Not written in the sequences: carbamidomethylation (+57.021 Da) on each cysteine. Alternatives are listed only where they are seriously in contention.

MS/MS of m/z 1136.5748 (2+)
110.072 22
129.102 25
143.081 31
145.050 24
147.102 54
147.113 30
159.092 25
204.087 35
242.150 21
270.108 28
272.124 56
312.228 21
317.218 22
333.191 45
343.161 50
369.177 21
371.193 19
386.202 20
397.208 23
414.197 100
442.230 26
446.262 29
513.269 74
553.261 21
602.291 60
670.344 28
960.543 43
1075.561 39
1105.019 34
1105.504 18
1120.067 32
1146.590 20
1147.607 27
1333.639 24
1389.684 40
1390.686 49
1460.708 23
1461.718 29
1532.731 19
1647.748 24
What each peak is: 147.113: y1+ | 317.218: y3+ | 446.262: y4+ | 960.543: y10+ | 1075.561: y11+ | 1146.590: y12+ | 1389.684: y15+ | 1460.708: y16+ | 143.081: b2+ | 272.124: b3+ | 343.161: b4+ | 414.197: b5+ | 513.269: b6+ | 129.102: y1-H2O+ | 386.202: a5+ | 242.150: internal AAV | 371.193: internal EAAV | 1390.686: y15+ M+1 | 1461.718: y16+ M+1
Top candidate: AAEAAVIDAAGGEAN(deam)GVTSAVEAVK
Conf.: high, 98%
Molecular formula: C95H158N26O38 | Monoisotopic mass: 2271.1230 Da | Error: +5.3 ppm | Protein: Uncharacterized protein (CHLRE_08g364000v5, A0A2K3DGQ3) | Position in protein: 439-463

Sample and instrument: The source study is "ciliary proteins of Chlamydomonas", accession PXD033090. Organism(s): Chlamydomonas reinhardtii. Sample details: strain: 21gr (CC-1690, mt+); genotype: wild type; material: cilia. The digesting enzyme was trypsin. Instrument: Q Exactive HF; fragmentation: HCD.